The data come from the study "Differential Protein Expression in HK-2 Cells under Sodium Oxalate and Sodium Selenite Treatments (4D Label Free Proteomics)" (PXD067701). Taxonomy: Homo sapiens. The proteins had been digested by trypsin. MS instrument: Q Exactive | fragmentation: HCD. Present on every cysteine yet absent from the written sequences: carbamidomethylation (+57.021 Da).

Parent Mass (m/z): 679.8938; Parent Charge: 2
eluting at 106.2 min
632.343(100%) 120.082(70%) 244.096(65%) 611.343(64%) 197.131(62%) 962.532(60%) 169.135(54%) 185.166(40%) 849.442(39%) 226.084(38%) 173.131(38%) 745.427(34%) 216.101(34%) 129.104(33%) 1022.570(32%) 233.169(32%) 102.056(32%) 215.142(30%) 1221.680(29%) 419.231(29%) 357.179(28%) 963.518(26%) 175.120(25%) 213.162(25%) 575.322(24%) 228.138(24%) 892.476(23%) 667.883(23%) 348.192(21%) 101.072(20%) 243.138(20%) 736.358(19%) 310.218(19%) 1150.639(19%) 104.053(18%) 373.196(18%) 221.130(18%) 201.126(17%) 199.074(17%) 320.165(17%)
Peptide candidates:
1. SLPVILMDETLK: fair, 80%
Measured neutral mass: 1357.773 Da
Labelled peaks: 102.056 -> immonium E, 104.053 -> immonium M, 129.104 -> y1-18, 173.131 -> a2, 201.126 -> b2, 736.358 -> y6, 849.442 -> y7, 962.532 -> y8